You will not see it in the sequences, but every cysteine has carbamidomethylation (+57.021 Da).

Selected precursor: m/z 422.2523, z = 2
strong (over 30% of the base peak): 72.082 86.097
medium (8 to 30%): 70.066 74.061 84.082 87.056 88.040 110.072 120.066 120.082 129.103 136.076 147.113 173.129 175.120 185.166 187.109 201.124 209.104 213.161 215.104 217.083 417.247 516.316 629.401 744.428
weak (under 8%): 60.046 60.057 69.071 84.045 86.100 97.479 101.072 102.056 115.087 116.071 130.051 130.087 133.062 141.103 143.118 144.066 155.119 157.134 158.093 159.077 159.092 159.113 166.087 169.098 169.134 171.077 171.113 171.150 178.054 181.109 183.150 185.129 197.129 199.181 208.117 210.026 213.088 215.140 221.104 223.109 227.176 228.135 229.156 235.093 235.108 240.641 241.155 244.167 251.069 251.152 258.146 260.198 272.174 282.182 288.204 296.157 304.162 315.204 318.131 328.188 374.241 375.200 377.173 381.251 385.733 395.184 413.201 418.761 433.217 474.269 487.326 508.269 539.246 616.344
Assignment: DVLVLER
Match confidence: 0.40
Alternative assignments: VDIVLER (0.20)
More than one sequence is compatible with the scan.
Precursor neutral mass: 842.490 Da
Annotation for the first candidate: {"72.082": "Imm-V", "84.045": "Imm-E-H2O", "86.097": "Imm-L/I", "88.040": "a1", "102.056": "Imm-E", "158.093": "y1-NH3", "175.120": "y1", "185.166": "internal VL-CO", "187.109": "a2", "213.161": "internal VL", "215.104": "b2", "304.162": "y2", "315.204": "y5 2+", "328.188": "b3", "417.247": "y3", "516.316": "y4", "629.401": "y5"}

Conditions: The proteins underwent trypsin digestion. The fragmentation method was HCD, and the measurements were made on Q Exactive.